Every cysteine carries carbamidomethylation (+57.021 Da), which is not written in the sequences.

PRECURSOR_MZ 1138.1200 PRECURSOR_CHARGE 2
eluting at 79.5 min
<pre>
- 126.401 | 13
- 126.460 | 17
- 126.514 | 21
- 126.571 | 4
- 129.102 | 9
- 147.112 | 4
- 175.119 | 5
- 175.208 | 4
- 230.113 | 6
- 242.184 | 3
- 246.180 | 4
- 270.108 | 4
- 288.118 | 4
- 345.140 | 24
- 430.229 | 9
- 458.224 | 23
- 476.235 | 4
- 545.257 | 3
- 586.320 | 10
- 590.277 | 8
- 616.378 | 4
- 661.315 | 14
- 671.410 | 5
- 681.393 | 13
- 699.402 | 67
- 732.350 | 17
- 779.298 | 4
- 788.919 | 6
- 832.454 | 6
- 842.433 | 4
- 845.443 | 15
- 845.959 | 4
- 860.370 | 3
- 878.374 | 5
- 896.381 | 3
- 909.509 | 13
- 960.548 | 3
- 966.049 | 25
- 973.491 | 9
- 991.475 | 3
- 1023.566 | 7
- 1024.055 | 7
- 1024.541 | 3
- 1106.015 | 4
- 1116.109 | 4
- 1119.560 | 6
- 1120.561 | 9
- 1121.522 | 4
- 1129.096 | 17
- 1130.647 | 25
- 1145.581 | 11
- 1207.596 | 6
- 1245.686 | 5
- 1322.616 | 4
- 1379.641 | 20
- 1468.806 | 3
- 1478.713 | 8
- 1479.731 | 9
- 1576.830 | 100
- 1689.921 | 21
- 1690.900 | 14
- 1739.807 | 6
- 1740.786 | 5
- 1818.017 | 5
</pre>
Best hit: TQDIKLPSFDGLKSENIITR
Reliability: very high
Elemental formula: C100H167N27O33 | Monoisotopic mass: 2274.2220 Da | Precursor error: +1.5 ppm | Measured neutral mass: 2274.225 Da
Fragment assignments:
<pre>
- 126.401 | 13 ?
- 126.460 | 17 ?
- 126.514 | 21 ?
- 126.571 | 4 ?
- 129.102 | 9 ?
- 147.112 | 4 ?
- 175.119 | 5 y1
- 175.208 | 4 ?
- 230.113 | 6 b2
- 242.184 | 3 internal-IK
- 246.180 | 4 ?
- 270.108 | 4 ?
- 288.118 | 4 ?
- 345.140 | 24 b3
- 430.229 | 9 a4
- 458.224 | 23 b4
- 476.235 | 4 ?
- 545.257 | 3 ?
- 586.320 | 10 b5
- 590.277 | 8 ?
- 616.378 | 4 y5
- 661.315 | 14 ?
- 671.410 | 5 a6
- 681.393 | 13 b6-H2O
- 699.402 | 67 b6
- 732.350 | 17 ?
- 779.298 | 4 ?
- 788.919 | 6 y14++
- 832.454 | 6 y7
- 842.433 | 4 ?
- 845.443 | 15 ?
- 845.959 | 4 ?
- 860.370 | 3 ?
- 878.374 | 5 ?
- 896.381 | 3 ?
- 909.509 | 13 y16++
- 960.548 | 3 y8
- 966.049 | 25 y17++
- 973.491 | 9 ?
- 991.475 | 3 ?
- 1023.566 | 7 y18++
- 1024.055 | 7 ?
- 1024.541 | 3 ?
- 1106.015 | 4 ?
- 1116.109 | 4 ?
- 1119.560 | 6 ?
- 1120.561 | 9 ?
- 1121.522 | 4 ?
- 1129.096 | 17 ?
- 1130.647 | 25 y10
- 1145.581 | 11 b10
- 1207.596 | 6 ?
- 1245.686 | 5 y11
- 1322.616 | 4 ?
- 1379.641 | 20 ?
- 1468.806 | 3 ?
- 1478.713 | 8 ?
- 1479.731 | 9 ?
- 1576.830 | 100 y14
- 1689.921 | 21 y15
- 1690.900 | 14 ?
- 1739.807 | 6 ?
- 1740.786 | 5 ?
- 1818.017 | 5 y16
</pre>

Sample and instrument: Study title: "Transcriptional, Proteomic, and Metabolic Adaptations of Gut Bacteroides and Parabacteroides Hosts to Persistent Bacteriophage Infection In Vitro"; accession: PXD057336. The peptides come from proteins digested with trypsin. Mass spectrometer Orbitrap Exploris 480, fragmentation HCD.